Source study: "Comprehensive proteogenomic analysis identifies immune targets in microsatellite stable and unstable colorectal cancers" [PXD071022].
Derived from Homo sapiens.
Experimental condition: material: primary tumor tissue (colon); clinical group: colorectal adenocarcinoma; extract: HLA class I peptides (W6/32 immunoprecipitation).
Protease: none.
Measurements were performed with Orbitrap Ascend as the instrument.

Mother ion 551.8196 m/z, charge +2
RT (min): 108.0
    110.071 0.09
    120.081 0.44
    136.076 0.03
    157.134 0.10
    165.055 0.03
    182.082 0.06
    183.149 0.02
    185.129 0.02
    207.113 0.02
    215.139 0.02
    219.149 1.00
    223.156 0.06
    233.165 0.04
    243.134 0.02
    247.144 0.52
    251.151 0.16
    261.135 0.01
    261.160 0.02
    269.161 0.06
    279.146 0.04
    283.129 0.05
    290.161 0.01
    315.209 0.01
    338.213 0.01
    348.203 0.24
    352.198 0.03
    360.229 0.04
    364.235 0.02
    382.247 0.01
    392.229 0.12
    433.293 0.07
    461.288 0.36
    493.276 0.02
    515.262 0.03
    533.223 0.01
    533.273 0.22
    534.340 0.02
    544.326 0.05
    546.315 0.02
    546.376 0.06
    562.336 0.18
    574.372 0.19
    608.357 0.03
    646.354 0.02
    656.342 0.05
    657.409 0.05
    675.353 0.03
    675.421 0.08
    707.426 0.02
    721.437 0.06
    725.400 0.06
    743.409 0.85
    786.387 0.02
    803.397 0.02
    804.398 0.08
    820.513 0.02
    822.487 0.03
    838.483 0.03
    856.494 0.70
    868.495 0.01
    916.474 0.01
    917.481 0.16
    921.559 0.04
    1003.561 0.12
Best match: VFLPIHITY [0.99]
Chemical formula: C56H83N11O12; Mass error: +2.2 ppm; Matched intensity: 78%; Bond coverage: 8 of 8; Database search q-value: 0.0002; Precursor neutral mass: 1101.625 Da
Interpreted peaks: 219.149: a2 | 743.409: y6 | 856.494: y7 | 247.144: b2 | 120.081: immonium F | 461.288: LPIH internal | 348.203: PIH internal | 533.273: y4 | 562.336: PIHIT internal | 251.151: IH internal | 1003.561: y8 | 110.071: immonium H | 223.156: IH-CO internal | 182.082: y1 | 725.400: y6-H2O | 283.129: y2 | 360.229: b3 | 921.559: b8 | 233.165: FL-CO internal | 838.483: y7-H2O | 136.076: immonium Y | 515.262: y4-H2O | 352.198: HIT internal | 707.426: b6 | 215.139: IT internal | 646.354: y5 | 364.235: IHI internal | 261.160: FL internal | 493.276: y8-H2O++ | 820.513: b7